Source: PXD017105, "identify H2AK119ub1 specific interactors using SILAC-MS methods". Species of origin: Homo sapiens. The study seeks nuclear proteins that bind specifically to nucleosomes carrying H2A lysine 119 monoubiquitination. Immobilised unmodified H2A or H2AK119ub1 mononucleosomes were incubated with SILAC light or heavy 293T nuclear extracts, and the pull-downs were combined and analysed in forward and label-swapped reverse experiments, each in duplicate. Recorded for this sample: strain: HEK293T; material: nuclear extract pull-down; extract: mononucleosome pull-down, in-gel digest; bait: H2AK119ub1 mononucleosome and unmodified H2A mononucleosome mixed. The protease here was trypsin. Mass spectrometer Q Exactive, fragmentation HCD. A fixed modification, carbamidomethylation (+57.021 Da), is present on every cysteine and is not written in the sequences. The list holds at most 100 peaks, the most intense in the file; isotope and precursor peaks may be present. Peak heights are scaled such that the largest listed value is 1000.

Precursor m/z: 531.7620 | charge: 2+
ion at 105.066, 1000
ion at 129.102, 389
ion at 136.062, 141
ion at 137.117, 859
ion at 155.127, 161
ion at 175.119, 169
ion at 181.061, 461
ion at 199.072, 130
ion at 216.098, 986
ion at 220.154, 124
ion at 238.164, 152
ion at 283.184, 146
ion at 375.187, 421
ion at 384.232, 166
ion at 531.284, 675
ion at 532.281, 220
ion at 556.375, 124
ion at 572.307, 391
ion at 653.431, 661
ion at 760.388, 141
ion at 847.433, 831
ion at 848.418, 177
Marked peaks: 155.13 y1 +K[Label:13C(6)15N(2)]; 283.18 y3 +GA; 384.23 y4 +T; 572.31 y6 +ST; 760.39 y8 +ST; 847.43 y9 +S; 216.10 b2 +SQ; 137.12 y1-H2O; 199.07 b2-NH3
Candidates, best first: {"SQSSTSTTGAK[Label:13C(6)15N(2)]": "99%"}
Mods: a heavy SILAC label on K11; Elemental formula: C34[13C]6H71N11[15N]2O20; Monoisotopic mass: 1061.5080 Da; Precursor mass error: +1.3 ppm; Intensity explained: 45%; Bonds covered: 6 of 10; From protein: DNA topoisomerase 2-alpha (TOP2A, P11388); Species: Homo sapiens; Neutral mass: 1061.509 Da; Order not fixed by the main ion series: S1-Q2, S4-T5, S6-T7, G9-A10